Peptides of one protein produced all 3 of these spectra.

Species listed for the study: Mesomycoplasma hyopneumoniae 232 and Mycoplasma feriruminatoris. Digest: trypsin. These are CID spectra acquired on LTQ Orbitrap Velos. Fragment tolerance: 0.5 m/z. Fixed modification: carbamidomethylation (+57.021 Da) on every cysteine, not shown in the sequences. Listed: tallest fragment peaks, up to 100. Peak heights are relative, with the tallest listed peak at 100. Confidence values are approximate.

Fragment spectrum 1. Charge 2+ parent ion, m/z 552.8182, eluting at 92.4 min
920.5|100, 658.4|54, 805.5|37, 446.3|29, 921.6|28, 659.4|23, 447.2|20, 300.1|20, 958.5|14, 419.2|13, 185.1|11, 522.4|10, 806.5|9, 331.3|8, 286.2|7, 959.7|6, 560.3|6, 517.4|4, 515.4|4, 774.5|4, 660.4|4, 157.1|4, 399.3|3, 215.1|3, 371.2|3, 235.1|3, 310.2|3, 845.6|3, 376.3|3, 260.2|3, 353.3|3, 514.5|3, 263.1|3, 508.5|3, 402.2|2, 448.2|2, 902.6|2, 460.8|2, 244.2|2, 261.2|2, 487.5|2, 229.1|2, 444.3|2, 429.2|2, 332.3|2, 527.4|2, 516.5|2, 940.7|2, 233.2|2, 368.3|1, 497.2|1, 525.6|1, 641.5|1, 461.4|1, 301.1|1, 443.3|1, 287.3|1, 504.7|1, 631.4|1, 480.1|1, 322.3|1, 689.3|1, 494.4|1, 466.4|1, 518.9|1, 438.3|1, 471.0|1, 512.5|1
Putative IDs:
  ALDFLVDAIK (99%)
Ions assigned: 260.2: y(2) +IK | 331.3: y(3) +A | 446.3: y(4) +D | 658.4: y(6) +LV | 805.5: y(7) +F | 920.5: y(8) +D | 517.4: y(9)++ +L | 185.1: b(2) +AL | 300.1: b(3) +D | 447.2: b(4) +F | 560.3: b(5) +L | 659.4: b(6) +V | 774.5: b(7) +D | 845.6: b(8) +A | 958.5: b(9) +I | 902.6: y(8)-H2O | 157.1: a(2) | 419.2: a(4) | 448.2: b(4) M+1 | 660.4: b(6) M+1 | 806.5: y(7) M+1 | 921.6: y(8) M+1 | 959.7: b(9) M+1

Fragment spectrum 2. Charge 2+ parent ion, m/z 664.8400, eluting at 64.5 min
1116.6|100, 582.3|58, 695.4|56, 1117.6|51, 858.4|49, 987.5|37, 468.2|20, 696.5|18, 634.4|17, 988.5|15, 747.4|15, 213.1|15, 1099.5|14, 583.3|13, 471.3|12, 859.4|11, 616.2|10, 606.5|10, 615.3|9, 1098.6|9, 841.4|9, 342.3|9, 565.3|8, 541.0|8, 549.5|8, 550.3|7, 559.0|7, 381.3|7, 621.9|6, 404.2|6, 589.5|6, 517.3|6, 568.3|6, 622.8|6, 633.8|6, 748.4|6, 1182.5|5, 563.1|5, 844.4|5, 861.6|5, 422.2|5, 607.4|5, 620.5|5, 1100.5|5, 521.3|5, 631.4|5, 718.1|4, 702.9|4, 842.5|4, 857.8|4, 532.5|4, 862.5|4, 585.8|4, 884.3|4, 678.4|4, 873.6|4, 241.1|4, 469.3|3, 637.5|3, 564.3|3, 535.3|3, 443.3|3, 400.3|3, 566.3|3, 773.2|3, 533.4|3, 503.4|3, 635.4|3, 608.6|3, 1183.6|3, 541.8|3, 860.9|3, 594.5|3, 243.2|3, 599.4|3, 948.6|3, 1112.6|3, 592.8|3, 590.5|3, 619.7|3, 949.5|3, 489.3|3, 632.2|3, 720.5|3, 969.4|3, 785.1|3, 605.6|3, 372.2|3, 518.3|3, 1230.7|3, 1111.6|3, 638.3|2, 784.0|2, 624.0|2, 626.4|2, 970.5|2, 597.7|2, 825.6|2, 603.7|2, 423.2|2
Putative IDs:
  VIEEYLNSYAK (99%)
Ions assigned: 381.3: y(3) +YAK | 468.2: y(4) +S | 582.3: y(5) +N | 695.4: y(6) +L | 858.4: y(7) +Y | 987.5: y(8) +E | 1116.6: y(9) +E | 615.3: y(10)++ +I | 213.1: b(2) +VI | 342.3: b(3) +E | 471.3: b(4) +E | 634.4: b(5) +Y | 747.4: b(6) +L | 948.6: b(8) +NS | 1111.6: b(9) +Y | 1182.5: b(10) +A | 565.3: y(5)-NH3 | 678.4: y(6)-NH3 | 841.4: y(7)-NH3 | 1098.6: y(9)-H2O | 1099.5: y(9)-NH3 | 606.5: y(10)-H2O++ | 616.2: b(5)-H2O | 844.4: b(7)-NH3 | 443.3: a(4) | 469.3: y(4) M+1 | 566.3: y(5)-NH3 M+1 | 583.3: y(5) M+1 | 635.4: b(5) M+1 | 696.5: y(6) M+1 | 748.4: b(6) M+1 | 842.5: y(7)-NH3 M+1 | 859.4: y(7) M+1 | 988.5: y(8) M+1 | 1100.5: y(9)-NH3 M+1 | 1117.6: y(9) M+1 | 1183.6: b(10) M+1

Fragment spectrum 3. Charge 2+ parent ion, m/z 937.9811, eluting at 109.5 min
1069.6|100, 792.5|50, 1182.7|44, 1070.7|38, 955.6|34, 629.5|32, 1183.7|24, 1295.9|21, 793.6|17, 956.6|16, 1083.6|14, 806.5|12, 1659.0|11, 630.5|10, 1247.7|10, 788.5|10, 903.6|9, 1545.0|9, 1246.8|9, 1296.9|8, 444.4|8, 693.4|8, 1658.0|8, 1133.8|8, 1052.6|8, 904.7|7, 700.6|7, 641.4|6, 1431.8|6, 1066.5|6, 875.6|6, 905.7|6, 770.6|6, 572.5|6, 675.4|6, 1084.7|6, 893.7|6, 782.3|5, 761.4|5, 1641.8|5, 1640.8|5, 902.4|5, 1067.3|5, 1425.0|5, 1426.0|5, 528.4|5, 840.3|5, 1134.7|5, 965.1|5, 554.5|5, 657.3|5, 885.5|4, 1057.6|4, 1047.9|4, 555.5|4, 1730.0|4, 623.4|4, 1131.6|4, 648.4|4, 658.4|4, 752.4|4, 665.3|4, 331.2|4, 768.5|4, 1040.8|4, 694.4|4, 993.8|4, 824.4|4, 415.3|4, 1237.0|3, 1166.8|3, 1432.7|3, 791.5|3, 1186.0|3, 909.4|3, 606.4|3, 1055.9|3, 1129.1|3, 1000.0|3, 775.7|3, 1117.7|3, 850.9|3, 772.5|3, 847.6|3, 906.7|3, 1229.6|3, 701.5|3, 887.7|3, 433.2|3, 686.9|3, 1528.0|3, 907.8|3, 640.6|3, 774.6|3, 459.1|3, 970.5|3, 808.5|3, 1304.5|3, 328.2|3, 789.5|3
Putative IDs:
  FSSEELLNYYGQLLAK (99%)
Ions assigned: 331.2: y(3) +LAK | 444.4: y(4) +L | 572.5: y(5) +Q | 629.5: y(6) +G | 792.5: y(7) +Y | 955.6: y(8) +Y | 1069.6: y(9) +N | 1182.7: y(10) +L | 1295.9: y(11) +L | 1425.0: y(12) +E | 693.4: b(6) | 806.5: b(7) +L | 1083.6: b(9) +NY | 1246.8: b(10) +Y | 1431.8: b(12) +GQ | 1658.0: b(14) +LL | 554.5: y(5)-H2O | 774.6: y(7)-H2O | 1052.6: y(9)-NH3 | 433.2: b(4)-H2O | 675.4: b(6)-H2O | 788.5: b(7)-H2O | 903.6: b(8)-NH3 | 1066.5: b(9)-NH3 | 1229.6: b(10)-NH3 | 665.3: a(6) | 630.5: y(6) M+1 | 694.4: b(6) M+1 | 789.5: b(7)-H2O M+1 | 793.6: y(7) M+1 | 904.7: b(8)-NH3 M+1 | 956.6: y(8) M+1 | 1067.3: b(9)-NH3 M+1 | 1070.7: y(9) M+1 | 1084.7: b(9) M+1 | 1183.7: y(10) M+1 | 1296.9: y(11) M+1 | 1426.0: y(12) M+1 | 1432.7: b(12) M+1

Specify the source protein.
Enolase (eno, Q601S2, Mesomycoplasma hyopneumoniae).

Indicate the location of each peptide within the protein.
ALDFLVDAIK (222-231), FSSEELLNYYGQLLAK (285-300), VIEEYLNSYAK (428-438).

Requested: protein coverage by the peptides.
Sequence coverage: 37/452 residues, 8%.